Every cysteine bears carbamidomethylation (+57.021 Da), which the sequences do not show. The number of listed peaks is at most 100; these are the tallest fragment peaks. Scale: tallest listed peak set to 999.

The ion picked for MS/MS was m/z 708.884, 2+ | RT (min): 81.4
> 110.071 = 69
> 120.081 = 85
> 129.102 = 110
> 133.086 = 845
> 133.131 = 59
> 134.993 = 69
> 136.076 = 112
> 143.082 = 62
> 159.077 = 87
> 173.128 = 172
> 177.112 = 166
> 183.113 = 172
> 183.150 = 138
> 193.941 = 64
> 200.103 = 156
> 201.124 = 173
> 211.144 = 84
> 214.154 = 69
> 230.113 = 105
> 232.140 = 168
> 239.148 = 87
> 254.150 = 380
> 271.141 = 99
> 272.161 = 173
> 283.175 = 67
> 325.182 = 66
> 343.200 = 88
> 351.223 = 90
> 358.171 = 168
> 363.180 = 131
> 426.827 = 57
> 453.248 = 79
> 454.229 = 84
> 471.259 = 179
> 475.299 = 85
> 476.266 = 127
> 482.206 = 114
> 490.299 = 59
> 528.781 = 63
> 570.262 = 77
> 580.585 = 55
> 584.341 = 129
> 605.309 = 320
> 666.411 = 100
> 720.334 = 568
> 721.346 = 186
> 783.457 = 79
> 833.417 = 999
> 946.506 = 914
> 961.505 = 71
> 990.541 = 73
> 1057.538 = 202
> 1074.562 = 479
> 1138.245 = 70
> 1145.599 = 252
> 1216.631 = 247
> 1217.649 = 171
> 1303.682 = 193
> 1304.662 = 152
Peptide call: ISAAQLLDELMGR, probability 90%
Modified residues: none
Matched intensity: 67%
Bond coverage: 11 of 12
Source protein: Luc7-like protein 3 (LUC7L3, O95232)
Species: Homo sapiens
Measured neutral mass: 1415.753 Da
Order taken from the database: G12-R13
Annotation:
143.082  AA internal
159.077  SA internal
173.128  a2
183.113  b2-H2O
200.103  AQ internal
201.124  b2
230.113  SAA internal
232.140  y2
254.150  b3-H2O
271.141  AAQ internal
272.161  b3
325.182  b4-H2O
343.200  b4
358.171  SAAQ internal
363.180  y3
453.248  b5-H2O
454.229  b5-NH3
471.259  b5
476.266  y4
528.781  y9-H2O^2+
584.341  b6
605.309  y5
720.334  y6
833.417  y7
946.506  y8
1057.538  y9-NH3
1074.562  y9
1145.599  y10
1216.631  y11
1303.682  y12

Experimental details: Species: Homo sapiens. Sample details: material: cell lysate affinity pull-down. The proteins had been digested by trypsin. The peptide ions were fragmented by HCD; the mass spectrometer was Q Exactive Plus.